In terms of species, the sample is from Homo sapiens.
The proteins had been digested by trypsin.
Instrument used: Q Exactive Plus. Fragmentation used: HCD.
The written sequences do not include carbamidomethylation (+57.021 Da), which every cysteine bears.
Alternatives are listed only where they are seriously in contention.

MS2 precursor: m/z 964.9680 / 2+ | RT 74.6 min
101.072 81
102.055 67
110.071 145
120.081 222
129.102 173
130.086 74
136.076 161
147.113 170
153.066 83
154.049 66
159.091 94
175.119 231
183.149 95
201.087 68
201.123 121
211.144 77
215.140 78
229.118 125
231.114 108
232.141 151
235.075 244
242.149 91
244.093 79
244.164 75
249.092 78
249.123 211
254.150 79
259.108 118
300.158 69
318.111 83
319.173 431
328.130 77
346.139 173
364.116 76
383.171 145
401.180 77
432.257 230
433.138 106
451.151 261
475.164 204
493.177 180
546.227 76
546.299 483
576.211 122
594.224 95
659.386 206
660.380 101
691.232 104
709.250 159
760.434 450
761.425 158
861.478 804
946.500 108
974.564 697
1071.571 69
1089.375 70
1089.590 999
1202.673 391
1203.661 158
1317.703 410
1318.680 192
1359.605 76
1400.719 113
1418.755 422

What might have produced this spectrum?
{"EFSM(ox)TDIDLTTLNISGR": "99%"}

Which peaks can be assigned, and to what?
- 102.055: a1
- 120.081: imm(F)
- 175.119: y1
- 201.123: internal IS
- 215.140: internal LT
- 229.118: internal DI
- 232.141: y2
- 235.075: internal SM(ox)
- 249.092: internal M(ox)T
- 249.123: a2
- 259.108: b2-H2O
- 319.173: y3
- 346.139: b3-H2O
- 364.116: internal M(ox)TD
- 432.257: y4
- 451.151: internal SM(ox)TD
- 493.177: b4-H2O
- 546.299: y5
- 594.224: b5-H2O
- 659.386: y6
- 709.250: b6-H2O
- 760.434: y7
- 861.478: y8
- 974.564: y9
- 1071.571: y10-H2O
- 1089.590: y10
- 1202.673: y11
- 1317.703: y12
- 1418.755: y13

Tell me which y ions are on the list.
y1, y2, y3, y4, y5, y6, y7, y8, y9, y10, y11, y12 and y13.

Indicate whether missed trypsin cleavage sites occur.
No, none.